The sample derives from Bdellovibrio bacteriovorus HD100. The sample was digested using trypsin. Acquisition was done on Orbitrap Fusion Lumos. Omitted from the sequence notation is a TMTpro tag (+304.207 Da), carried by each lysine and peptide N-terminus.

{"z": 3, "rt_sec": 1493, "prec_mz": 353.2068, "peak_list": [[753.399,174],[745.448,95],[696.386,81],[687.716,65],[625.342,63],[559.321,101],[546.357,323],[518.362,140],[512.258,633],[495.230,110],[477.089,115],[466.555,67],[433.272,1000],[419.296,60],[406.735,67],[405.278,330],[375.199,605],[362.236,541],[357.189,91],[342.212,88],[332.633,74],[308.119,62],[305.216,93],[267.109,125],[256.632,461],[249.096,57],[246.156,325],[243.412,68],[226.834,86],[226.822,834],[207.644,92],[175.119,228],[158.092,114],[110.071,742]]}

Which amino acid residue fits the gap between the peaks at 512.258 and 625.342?
The spacing of 113.084 matches leucine or isoleucine (L/I), whose residue mass is 113.084.

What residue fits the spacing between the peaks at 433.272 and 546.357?
With a residue mass of 113.084, leucine or isoleucine (L/I) matches the gap of 113.085.

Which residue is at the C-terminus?
Arginine, i.e. R.

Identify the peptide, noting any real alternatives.
GALHEAR
Confidence: 99%

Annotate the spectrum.
imm H = 110.071; y1-17 = 158.092; y1 = 175.119; y2 = 246.156; HE-18 internal = 249.096; y4^2 = 256.632; HE internal = 267.109; intact tag = 305.216; b4^2 = 342.212; y3-18 = 357.189; b1 = 362.236; y3 = 375.199; a2 = 405.278; b5^2 = 406.735; b2 = 433.272; y4-17 = 495.230; y4 = 512.258; a3 = 518.362; b3 = 546.357; y5 = 625.342

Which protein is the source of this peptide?
Putative response regulator (Bd1634, Q6MMJ4), residues 20 to 26.

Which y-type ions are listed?
y1, y2, y3, y4 and y5.

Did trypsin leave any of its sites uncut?
No, none.

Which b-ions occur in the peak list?
b1, b2, b3, b4 and b5.